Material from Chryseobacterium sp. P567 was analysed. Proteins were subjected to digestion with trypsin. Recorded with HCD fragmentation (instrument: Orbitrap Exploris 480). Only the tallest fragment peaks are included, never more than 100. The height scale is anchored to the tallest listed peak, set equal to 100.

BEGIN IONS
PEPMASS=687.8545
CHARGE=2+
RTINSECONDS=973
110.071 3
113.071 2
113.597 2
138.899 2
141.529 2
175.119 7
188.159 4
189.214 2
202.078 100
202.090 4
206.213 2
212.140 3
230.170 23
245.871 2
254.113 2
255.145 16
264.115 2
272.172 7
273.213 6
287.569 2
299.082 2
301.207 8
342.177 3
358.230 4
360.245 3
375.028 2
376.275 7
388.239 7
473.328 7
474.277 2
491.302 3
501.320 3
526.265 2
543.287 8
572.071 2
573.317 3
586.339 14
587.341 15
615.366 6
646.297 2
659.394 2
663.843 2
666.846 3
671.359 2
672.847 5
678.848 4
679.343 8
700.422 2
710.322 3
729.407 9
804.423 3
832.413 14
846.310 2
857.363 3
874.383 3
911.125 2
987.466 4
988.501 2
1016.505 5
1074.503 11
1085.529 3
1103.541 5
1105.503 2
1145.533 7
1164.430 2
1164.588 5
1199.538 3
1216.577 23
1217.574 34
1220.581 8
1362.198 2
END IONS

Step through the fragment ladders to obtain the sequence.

Neutral precursor mass: 1373.694 Da, from m/z 687.8545 at charge 2+.

Starting from water plus a proton (19.018), the y series reads from the C-terminus:
y1 175.119: +156.101 = R
y2 272.172: +97.053 = P
y(n) 543.287: +271.115 = a gap, perhaps D + R
y(n) 646.297: +103.010 = C
y(n) 874.383: +228.086 = a gap, perhaps M + P, or N + N
y(n) 987.466: +113.083 = L/I
y(n) 1074.503: +87.037 = S
Remaining mass between the last y ion and MH+: 300.20 = A with the terminal +229.16

b series | from N-terminus | start H+ (1.007):
b1 301.207: +300.200 = A with the terminal +229.16
b2 388.239: +87.032 = S
b3 501.320: +113.081 = L/I
b4 615.366: +114.046 = N
b5 729.407: +114.041 = N
b6 832.413: +103.006 = C
b8 1016.505: +184.092 = a gap, perhaps P + S
b9 1103.541: +87.036 = S
From the last b ion to the whole peptide (MH+ - H2O): 253.15 = a gap, perhaps P + R

The steps fix [TMT6plex]-ASLNNC{184.092}SPR, where a mass stands for residues that they leave open. Read L as L or I.

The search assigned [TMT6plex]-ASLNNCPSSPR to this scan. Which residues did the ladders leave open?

The gap of 184.092 is PS, calculated 184.085.
Total: 1373.692 Da calculated, 1373.694 Da from the precursor.

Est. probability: 0.99
Peak labels: 175.12 = y1, 272.17 = y2, 543.29 = y5, 646.30 = y6, 874.38 = y8, 987.47 = y9, 1074.50 = y10, 301.21 = b1, 388.24 = b2, 501.32 = b3, 615.37 = b4, 729.41 = b5, 832.41 = b6, 1016.51 = b8, 1103.54 = b9, 255.15 = y2-NH3, 342.18 = y3-NH3, 526.27 = y5-NH3, 857.36 = y8-NH3, 1085.53 = b9-H2O, 273.21 = a1, 360.25 = a2, 473.33 = a3, 804.42 = a6, 988.50 = a8, 678.85 = p-H2O²⁺, 679.34 = p-NH3²⁺, 230.17 = cleaved tag